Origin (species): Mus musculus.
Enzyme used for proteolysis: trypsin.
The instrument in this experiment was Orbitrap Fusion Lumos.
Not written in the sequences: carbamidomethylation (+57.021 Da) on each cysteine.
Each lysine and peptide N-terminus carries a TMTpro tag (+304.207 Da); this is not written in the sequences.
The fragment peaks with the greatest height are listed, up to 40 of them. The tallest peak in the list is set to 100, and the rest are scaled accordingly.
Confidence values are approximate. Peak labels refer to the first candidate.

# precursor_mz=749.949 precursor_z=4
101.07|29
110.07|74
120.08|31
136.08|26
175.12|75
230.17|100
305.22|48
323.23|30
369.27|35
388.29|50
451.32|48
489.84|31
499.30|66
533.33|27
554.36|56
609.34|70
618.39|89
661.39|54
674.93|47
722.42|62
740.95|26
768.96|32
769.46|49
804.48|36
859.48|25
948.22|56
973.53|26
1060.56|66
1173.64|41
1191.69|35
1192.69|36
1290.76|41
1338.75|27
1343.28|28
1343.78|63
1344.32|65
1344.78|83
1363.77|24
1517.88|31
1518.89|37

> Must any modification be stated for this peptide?
No reportable modification.

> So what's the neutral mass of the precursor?
In daltons, 2995.767, from (m/z − 1.00728) × 4.

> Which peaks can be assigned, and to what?
y1 +R (175.12) | y4 +PNI (499.30) | y7 +MEK (1191.69) | y8 +V (1290.76) | y11 +GAV (1517.88) | b1++ +K (369.27) | b3++ +LQ (489.84) | b4++ +E (554.36) | b5++ +Q (618.39) | b6++ +L (674.93) | b8++ +MG (768.96) | b9++ +A (804.48) | y10-NH3++ (722.42) | b8-H2O (1518.89) | immonium Q (101.07) | tag ion (305.22) | b8++ 13C (769.46) | y7 13C (1192.69)

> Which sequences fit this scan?
* KLQEQLMGAVVMEKPNIR 99%
Probable second peptide in the scan: DLQSSNQLSNHISSLFR, 3+, precursor 750.74. Ions: b2 (533.33) | y5 (609.34) | b3 (661.39) | y7 (859.48) | y8 (973.53) | y9 (1060.56) | y10 (1173.64)